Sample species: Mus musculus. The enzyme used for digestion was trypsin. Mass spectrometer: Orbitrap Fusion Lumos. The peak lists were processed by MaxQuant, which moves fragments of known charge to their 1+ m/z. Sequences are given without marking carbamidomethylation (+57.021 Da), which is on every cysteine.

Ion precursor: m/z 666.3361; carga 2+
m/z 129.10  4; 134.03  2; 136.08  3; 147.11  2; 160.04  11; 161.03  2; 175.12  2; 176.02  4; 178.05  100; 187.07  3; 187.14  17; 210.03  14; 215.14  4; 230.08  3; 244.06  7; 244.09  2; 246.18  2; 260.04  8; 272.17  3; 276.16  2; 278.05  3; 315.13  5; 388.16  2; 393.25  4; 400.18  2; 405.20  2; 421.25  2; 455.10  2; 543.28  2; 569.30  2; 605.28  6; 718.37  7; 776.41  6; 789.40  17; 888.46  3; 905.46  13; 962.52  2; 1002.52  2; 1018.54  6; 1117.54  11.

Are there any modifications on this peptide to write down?
No modification to report.

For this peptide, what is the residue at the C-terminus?
Lysine, written K.

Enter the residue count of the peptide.
It has 12 residues.

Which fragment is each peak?
- y1-H2O, 129.10
- y1, 147.11
- a2, 187.14
- b2, 215.14
- y2, 276.16
- internal DNVA, 400.18
- y3, 405.20
- b5, 543.28
- y5, 605.28
- y6, 718.37
- y7, 789.40
- y9, 1002.52
- y10, 1117.54

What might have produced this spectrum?
TLDNVAIAEEEK
Confidence: 0.99
Lower-ranked matches: none in contention

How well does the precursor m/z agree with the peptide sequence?
The m/z should be 666.3381 in theory, so the error is -3.0 ppm.

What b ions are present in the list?
b2 and b5.

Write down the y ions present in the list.
y1, y2, y3, y5, y6, y7, y9 and y10.

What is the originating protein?
(E3-independent) E2 ubiquitin-conjugating enzyme UBE2O (Ube2o, Q6ZPJ3), residues 864 to 875.